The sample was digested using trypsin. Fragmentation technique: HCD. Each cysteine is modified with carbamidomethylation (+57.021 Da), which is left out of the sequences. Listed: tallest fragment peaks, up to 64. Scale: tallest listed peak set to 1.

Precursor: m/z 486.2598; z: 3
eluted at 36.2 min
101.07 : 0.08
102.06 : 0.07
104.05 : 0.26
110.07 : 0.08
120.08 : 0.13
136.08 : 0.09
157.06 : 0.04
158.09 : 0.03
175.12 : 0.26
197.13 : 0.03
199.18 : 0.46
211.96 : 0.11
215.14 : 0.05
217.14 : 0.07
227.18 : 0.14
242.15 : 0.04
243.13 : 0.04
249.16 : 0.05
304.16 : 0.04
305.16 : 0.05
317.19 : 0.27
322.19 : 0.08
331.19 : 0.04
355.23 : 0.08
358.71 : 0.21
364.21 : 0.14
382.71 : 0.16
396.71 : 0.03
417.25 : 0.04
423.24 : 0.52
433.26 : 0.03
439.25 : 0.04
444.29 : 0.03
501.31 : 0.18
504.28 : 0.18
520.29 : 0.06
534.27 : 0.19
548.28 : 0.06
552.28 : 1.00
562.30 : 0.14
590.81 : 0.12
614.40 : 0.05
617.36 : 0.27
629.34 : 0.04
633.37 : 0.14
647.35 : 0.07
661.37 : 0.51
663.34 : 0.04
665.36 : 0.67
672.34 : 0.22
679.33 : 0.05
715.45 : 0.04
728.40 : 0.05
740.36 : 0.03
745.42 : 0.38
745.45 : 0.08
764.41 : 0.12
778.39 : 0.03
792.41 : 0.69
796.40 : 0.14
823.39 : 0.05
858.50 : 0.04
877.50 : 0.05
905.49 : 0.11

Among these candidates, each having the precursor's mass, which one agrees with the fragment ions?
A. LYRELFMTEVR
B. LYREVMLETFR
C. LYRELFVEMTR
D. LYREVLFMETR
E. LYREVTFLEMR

Answer: B (LYREVMLETFR). The b and y ions that match come to 6 for A, 15 for B, 5 for C, 8 for D and 9 for E.

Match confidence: secure, 99%
Fragment assignments: 102.06 imm E, 104.05 imm M, 120.08 imm F, 136.08 imm Y, 158.09 y1-NH3, 175.12 y1, 215.14 int(LE-CO), 243.13 int(LE), 249.16 a2, 305.16 y2-NH3, 322.19 y2, 331.19 b5++, 396.71 b6++, 423.24 y3, 433.26 b3, 534.27 y4-H2O, 548.28 int(YREV), 552.28 y4, 562.30 b4, 590.81 y9++, 633.37 a5, 647.35 y5-H2O, 661.37 b5, 663.34 y10-H2O++, 665.36 y5, 672.34 y10++, 764.41 a6, 778.39 y6-H2O, 792.41 b6, 796.40 y6, 877.50 a7, 905.49 b7